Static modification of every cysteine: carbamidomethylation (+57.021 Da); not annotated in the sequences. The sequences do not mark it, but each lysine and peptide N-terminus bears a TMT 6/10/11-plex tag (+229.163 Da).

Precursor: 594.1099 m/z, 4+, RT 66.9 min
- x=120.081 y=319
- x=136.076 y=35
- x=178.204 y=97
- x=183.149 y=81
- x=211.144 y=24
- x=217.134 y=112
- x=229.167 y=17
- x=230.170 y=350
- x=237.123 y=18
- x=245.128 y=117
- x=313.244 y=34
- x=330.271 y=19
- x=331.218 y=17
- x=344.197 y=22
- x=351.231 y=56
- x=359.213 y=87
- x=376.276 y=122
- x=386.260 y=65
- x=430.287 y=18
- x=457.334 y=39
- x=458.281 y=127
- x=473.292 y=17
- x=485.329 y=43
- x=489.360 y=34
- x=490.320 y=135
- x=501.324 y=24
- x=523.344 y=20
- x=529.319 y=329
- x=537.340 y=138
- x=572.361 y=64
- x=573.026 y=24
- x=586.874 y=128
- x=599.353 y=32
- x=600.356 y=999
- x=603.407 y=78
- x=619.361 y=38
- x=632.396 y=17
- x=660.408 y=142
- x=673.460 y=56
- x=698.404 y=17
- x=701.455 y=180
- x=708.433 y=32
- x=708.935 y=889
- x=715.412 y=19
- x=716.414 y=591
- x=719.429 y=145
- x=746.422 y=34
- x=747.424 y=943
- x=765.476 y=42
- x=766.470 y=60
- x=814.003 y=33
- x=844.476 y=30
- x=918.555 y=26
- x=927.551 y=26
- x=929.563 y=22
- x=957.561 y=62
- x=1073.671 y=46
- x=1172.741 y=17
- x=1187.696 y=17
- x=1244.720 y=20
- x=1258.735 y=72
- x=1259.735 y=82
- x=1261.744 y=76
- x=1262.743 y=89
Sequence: EVAAFPLPFVKPENK (0.99)
Monoisotopic mass: 2372.4076 Da
Explained intensity: 85%
From protein: Glycine dehydrogenase (decarboxylating), mitochondrial (Gldc, Q91W43)
Position in protein: 972-986
Taxon: Mus musculus
Neutral mass: 2372.410 Da
Residues the ladder does not order: none
Peak identities: 376.276: y1 | 490.320: y2 | 619.361: y3 | 716.414: y4 | 1073.671: y5 | 537.340: y5++ | 1172.741: y6 | 586.874: y6++ | 660.408: y7++ | 708.935: y8++ | 765.476: y9++ | 814.003: y10++ | 359.213: b1 | 458.281: b2 | 529.319: b3 | 600.356: b4 | 747.424: b5 | 844.476: b6 | 957.561: b7 | 473.292: y2-NH3 | 698.404: y4-H2O | 331.218: a1 | 430.287: a2 | 501.324: a3 | 572.361: a4 | 719.429: a5 | 929.563: a7 | 183.149: int. PL-CO | 211.144: int. PL | 217.134: int. FP-CO | 245.128: int. FP | 344.197: int. PFV | 457.334: int. VK | 701.455: int. PFVK | 927.551: int. PFVKPE | 120.081: F immonium | 230.170: cleaved tag

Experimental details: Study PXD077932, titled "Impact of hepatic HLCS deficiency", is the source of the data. Source organism: Mus musculus. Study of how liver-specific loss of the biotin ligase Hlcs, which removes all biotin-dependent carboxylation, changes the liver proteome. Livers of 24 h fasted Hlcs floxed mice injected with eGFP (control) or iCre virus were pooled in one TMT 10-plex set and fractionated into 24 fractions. Recorded for this sample: run type: fraction series; material: liver; genotype: Hlcs floxed; time: 24 h fasted; tmt mix: eGFP-injected control and iCre-injected Hlcs liver knockout; fraction: 12. The peptides result from digestion with trypsin. Tandem mass spectra were obtained on Orbitrap Fusion Lumos by means of HCD fragmentation.